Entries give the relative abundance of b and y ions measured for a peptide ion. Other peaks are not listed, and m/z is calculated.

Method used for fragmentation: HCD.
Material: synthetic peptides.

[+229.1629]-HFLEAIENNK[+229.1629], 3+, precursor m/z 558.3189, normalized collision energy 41
184.118	3% = b1++,
257.652	22% = b2++,
314.194	17% = b3++,
367.229	97% = b1,
376.276	33% = y1,
378.716	44% = b4++,
414.234	19% = b5++,
490.319	29% = y2,
514.298	100% = b2,
604.362	36% = y3,
627.382	33% = b3,
733.404	26% = y4,
756.424	61% = b4,
827.461	34% = b5,
846.488	3% = y5,
940.545	2% = b6

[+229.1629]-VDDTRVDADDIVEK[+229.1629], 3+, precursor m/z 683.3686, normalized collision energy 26
329.239	1% = b1,
376.276	7% = y1,
408.724	2% = b5++,
444.266	4% = b2,
458.258	1% = b6++,
505.318	6% = y2,
515.772	20% = b7++,
551.291	2% = b8++,
559.292	54% = b3,
604.387	7% = y3,
608.804	30% = b9++,
666.317	44% = b10++,
717.471	20% = y4,
722.859	5% = b11++,
745.407	100% = y11++,
772.394	4% = b12++,
802.920	6% = y12++,
832.498	15% = y5,
836.915	5% = b13++,
860.434	2% = y13++,
947.525	14% = y6,
1018.562	8% = y7,
1133.589	1% = y8

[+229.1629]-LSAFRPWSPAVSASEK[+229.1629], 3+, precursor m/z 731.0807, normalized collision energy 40
332.197	5% = y4++,
343.254	60% = b1,
376.276	100% = y1,
402.750	24% = b5++,
430.286	41% = b2,
451.276	2% = b6++,
501.323	74% = b3,
505.318	31% = y2,
509.293	5% = y8++,
544.316	7% = b7++,
552.809	1% = y9++,
587.832	12% = b8++,
592.350	61% = y3,
636.359	6% = b9++,
648.392	44% = b4,
663.387	40% = y4,
671.877	35% = b10++,
694.375	2% = y11++,
721.411	24% = b11++,
750.419	85% = y5,
764.927	23% = b12++,
772.425	3% = y12++,
800.446	8% = b13++,
804.493	11% = b5,
843.962	8% = b14++,
845.959	2% = y13++,
849.488	26% = y6,
881.478	3% = y14++,
908.483	6% = b15++,
920.525	15% = y7,
924.994	15% = y15++,
1017.578	80% = y8,
1087.625	3% = b7,
1104.610	14% = y9,
1174.657	4% = b8,
1290.689	2% = y10,
1342.747	6% = b10,
1387.742	12% = y11,
1441.815	3% = b11,
1528.847	1% = b12,
1599.885	1% = b13,
1690.911	1% = y13,
1815.959	1% = b15,
1848.981	2% = y15

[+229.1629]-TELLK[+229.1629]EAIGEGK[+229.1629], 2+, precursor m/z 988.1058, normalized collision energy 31
376.276	100% = y1,
433.297	100% = y2,
619.361	100% = y4,
686.429	50% = b4,
803.482	50% = y6,
1043.687	50% = b5,
1172.729	50% = b6,
1356.850	50% = b8

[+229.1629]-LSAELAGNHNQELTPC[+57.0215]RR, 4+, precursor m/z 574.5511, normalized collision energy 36
175.119	23% = y1,
294.655	5% = y4++,
343.254	8% = b1,
401.721	10% = y6++,
430.286	10% = b2,
437.551	13% = y10+++,
466.243	2% = y7++,
475.565	3% = y11+++,
494.572	9% = y12+++,
501.323	29% = b3,
518.251	9% = y13+++,
530.272	8% = y8++,
555.946	4% = y14+++,
561.809	4% = b9++,
587.293	32% = y9++,
588.303	11% = y4,
618.830	4% = b10++,
630.366	100% = b4,
655.823	19% = y10++,
682.860	4% = b11++,
712.844	12% = y11++,
741.355	55% = y12++,
743.450	31% = b5,
776.874	49% = y13++,
802.435	2% = y6,
803.923	2% = b13++,
814.487	5% = b6,
833.416	12% = y14++,
871.509	8% = b7,
897.937	3% = y15++,
976.971	4% = y17++,
985.552	9% = b8

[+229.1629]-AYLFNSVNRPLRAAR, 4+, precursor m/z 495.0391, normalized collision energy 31
175.119	12% = y1,
237.151	2% = y4++,
301.207	10% = b1,
317.193	5% = y3,
342.219	6% = y6++,
351.553	3% = y9+++,
380.563	6% = y10+++,
418.578	10% = y11+++,
464.271	60% = b2,
467.600	10% = y12+++,
473.294	2% = y4,
477.291	9% = y8++,
505.295	6% = y13+++,
526.825	9% = y9++,
554.321	9% = b12+++,
559.650	18% = y14+++,
570.341	18% = y10++,
577.355	100% = b3,
578.000	3% = b13+++,
601.679	11% = b14+++,
627.363	37% = y11++,
700.897	18% = y12++,
724.423	29% = b4,
757.439	6% = y13++,
838.466	7% = b5,
838.971	8% = y14++,
925.498	5% = b6

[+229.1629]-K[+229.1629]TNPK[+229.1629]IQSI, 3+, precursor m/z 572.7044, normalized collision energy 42
132.102	15% = y1,
219.134	13% = y2,
294.218	22% = b1++,
344.742	23% = b2++,
347.193	6% = y3,
401.763	100% = b3++,
450.289	12% = b4++,
565.343	2% = y8++,
587.428	16% = b1,
628.918	36% = b5++,
685.460	13% = b6++,
688.476	9% = b2,
749.490	8% = b7++,
802.519	40% = b3,
817.534	6% = y5,
899.571	2% = b4,
914.587	37% = y6,
1028.630	7% = y7,
1129.678	9% = y8

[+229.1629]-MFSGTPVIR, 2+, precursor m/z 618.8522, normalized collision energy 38
175.119	100% = y1,
288.203	10% = y2,
361.211	44% = b1,
484.324	15% = y4,
508.279	19% = b2,
595.311	13% = b3,
642.393	15% = y6,
652.333	26% = b4,
729.425	21% = y7,
753.380	89% = b5,
876.494	44% = y8,
949.501	49% = b7,
1062.586	13% = b8

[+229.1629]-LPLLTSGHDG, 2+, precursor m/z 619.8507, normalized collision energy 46
328.125	19% = y3,
343.254	100% = b1,
385.147	6% = y4,
440.307	20% = b2,
472.179	4% = y5,
553.391	82% = b3,
573.226	4% = y6,
666.475	32% = b4,
767.523	9% = b5,
854.555	7% = b6,
911.576	5% = b7

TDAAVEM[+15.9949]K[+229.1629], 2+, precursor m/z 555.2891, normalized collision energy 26
217.082	13% = b2,
288.119	37% = b3,
359.156	48% = b4,
376.215	13% = y4++,
376.276	19% = y1,
411.733	14% = y5++,
447.252	19% = y6++,
458.225	24% = b5,
504.765	1% = y7++,
523.311	38% = y2,
587.267	5% = b6,
652.354	100% = y3,
734.303	2% = b7,
751.422	42% = y4,
822.459	12% = y5,
893.496	4% = y6

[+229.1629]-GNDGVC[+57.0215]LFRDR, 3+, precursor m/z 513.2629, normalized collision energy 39
175.119	81% = y1,
287.192	4% = b1,
290.146	12% = y2,
297.161	4% = y4++,
353.703	4% = y5++,
401.235	23% = b2,
433.719	6% = y6++,
483.253	10% = y7++,
511.764	100% = y8++,
516.262	68% = b3,
573.283	87% = b4,
624.821	3% = b9++,
626.299	4% = y10++,
672.351	34% = b5,
682.335	33% = b10++,
832.382	13% = b6,
866.430	7% = y6

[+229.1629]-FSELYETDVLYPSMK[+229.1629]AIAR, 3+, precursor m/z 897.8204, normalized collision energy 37
175.119	24% = y1,
246.156	6% = y2,
377.239	23% = b1,
394.271	1% = y5++,
430.277	7% = y4,
459.791	1% = y6++,
464.271	16% = b2,
551.834	25% = y8++,
593.313	77% = b3,
633.366	12% = y9++,
689.908	3% = y10++,
706.397	100% = b4,
739.442	5% = y11++,
787.535	4% = y5,
869.461	48% = b5,
918.576	3% = y6,
998.503	25% = b6,
1005.608	6% = y7,
1099.551	5% = b7,
1102.660	62% = y8,
1214.578	52% = b8,
1265.724	21% = y9,
1313.646	8% = b9,
1378.808	11% = y10,
1426.730	3% = b10,
1477.876	5% = y11,
1592.903	3% = y12,
1693.951	3% = y13,
1822.993	2% = y14,
1986.057	1% = y15

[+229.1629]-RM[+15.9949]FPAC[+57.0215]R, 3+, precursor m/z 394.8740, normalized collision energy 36
175.119	42% = y1,
193.639	46% = b1++,
252.123	29% = y4++,
267.157	3% = b2++,
335.150	18% = y2,
340.691	4% = b3++,
386.271	5% = b1,
389.218	3% = b4++,
406.187	50% = y3,
424.736	4% = b5++,
503.239	100% = y4,
650.308	22% = y5